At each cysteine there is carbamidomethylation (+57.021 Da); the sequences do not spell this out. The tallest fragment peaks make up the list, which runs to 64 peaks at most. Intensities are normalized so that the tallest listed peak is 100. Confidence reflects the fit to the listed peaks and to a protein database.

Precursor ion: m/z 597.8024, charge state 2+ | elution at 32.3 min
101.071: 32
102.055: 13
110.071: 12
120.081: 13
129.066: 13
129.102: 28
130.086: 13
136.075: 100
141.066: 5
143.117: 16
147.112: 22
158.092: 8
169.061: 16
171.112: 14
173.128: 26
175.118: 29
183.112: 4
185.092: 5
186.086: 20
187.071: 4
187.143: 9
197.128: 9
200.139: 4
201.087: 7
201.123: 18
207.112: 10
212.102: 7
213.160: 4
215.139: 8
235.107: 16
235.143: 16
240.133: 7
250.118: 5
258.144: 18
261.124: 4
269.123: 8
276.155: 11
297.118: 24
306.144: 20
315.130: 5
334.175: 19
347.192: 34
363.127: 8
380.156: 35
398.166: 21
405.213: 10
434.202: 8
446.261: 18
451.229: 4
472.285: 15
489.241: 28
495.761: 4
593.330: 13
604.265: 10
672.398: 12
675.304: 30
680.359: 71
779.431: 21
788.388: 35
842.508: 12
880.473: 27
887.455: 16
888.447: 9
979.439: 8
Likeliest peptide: EGQTVSFVAEK
Match probability: 99%
Molecular formula: C52H83N13O19; Calculated mass: 1193.5928 Da; Explained intensity: 41%; Cleavages seen: 9 of 10; Measured neutral mass: 1193.590 Da; Stretches of unproven order: E1-G2
What each peak is: 101.071 (imm(Q)), 102.055 (a1), 120.081 (imm(F)), 129.102 (y1-18), 130.086 (y1-17), 147.112 (y1), 169.061 (b2-18), 187.071 (b2), 258.144 (y2-18), 276.155 (y2), 297.118 (b3-18), 315.130 (b3), 334.175 (int(VSF)), 347.192 (y3), 398.166 (b4-18), 405.213 (int(SFVA)), 446.261 (y4), 495.761 (y9-18^2), 593.330 (y5), 680.359 (y6), 779.431 (y7), 880.473 (y8)

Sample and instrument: The peptides result from digestion with trypsin. The spectra come from Q Exactive, and fragmentation was by HCD.